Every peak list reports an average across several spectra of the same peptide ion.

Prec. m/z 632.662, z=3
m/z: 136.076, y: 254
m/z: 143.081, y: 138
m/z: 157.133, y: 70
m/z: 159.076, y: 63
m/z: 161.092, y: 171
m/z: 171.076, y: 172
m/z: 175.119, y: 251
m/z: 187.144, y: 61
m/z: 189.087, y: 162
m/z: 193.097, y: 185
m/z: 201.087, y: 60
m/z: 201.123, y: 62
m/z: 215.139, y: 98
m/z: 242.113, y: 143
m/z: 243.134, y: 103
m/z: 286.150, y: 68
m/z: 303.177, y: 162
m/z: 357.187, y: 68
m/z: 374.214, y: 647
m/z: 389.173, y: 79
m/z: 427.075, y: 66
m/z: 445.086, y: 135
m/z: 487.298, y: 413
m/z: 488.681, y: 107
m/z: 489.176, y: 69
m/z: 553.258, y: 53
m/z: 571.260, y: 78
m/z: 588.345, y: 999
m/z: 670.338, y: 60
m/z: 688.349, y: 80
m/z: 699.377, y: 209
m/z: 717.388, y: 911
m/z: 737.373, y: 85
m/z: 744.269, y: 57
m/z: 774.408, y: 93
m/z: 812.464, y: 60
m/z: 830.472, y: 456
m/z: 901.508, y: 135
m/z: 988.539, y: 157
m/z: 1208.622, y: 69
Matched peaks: 136.08 immonium Y, 159.08 internal SA, 161.09 a2, 171.08 b2-H2O, 175.12 y1, 187.14 internal TL-CO, 189.09 b2, 201.09 internal AE, 201.12 internal SI, 215.14 internal TL, 242.11 b3-H2O, 243.13 internal LE, 286.15 y2-NH3, 303.18 y2, 357.19 y3-NH3, 374.21 y3, 487.30 y4, 588.35 y5, 670.34 b7-H2O, 688.35 b7, 699.38 y6-H2O, 717.39 y6, 812.46 y7-H2O, 830.47 y7, 901.51 y8, 988.54 y9, 1208.62 y10
Best match: STAESIVY[Carbamidomethyl]SALETLAQR
Confidence: 99%
Alternative assignments: none
Theoretical neutral mass: 1894.9636 Da
Source protein: Small ribosomal subunit protein uS7 (rpsG, P02359)
Residues: 37-53
Protein's organism: Escherichia coli
Order not fixed by the main ion series: S1-T2, A3-V7

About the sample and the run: Sample source (organism): Escherichia coli. Fragmentation was done with HCD.